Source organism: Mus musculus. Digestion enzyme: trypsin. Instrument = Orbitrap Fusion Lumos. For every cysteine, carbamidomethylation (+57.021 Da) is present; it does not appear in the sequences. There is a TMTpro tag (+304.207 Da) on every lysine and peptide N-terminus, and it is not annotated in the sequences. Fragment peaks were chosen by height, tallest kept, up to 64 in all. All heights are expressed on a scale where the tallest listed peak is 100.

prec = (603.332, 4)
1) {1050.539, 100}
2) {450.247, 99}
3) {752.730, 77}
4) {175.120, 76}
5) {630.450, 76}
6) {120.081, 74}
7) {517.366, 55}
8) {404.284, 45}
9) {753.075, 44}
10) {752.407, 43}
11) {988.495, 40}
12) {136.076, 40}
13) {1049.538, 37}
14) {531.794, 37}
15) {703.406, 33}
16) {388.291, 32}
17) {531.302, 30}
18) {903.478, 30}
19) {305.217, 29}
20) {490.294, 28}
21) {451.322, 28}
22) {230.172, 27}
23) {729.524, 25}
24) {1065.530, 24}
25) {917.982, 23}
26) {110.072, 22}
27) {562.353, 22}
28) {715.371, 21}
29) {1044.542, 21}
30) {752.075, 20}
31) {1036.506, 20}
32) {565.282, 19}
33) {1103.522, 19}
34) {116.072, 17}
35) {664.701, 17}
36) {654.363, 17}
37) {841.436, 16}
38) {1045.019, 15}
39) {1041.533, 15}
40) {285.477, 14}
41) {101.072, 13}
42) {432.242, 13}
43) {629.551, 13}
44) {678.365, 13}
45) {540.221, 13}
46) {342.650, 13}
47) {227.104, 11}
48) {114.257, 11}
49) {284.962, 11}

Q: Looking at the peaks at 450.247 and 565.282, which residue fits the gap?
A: It works out to 115.035, which fits aspartate (D) (residue mass 115.027).

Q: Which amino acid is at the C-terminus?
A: Arginine (R).

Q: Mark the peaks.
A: {"175.120": "y1 +R", "450.247": "y3 +QF", "565.282": "y4 +D", "678.365": "y5 +L", "841.436": "y6 +Y", "988.495": "y7 +F", "1103.522": "y8 +D", "715.371": "y11²⁺ +GLR", "654.363": "b11³⁺", "432.242": "y3-H2O", "703.406": "b7-NH3²⁺", "101.072": "immonium Q", "120.081": "immonium F", "136.076": "immonium Y", "305.217": "whole tag"}

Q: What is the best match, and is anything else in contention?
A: DKEGLRDFYLDQFR
Confidence: near certain
Alternatives: none close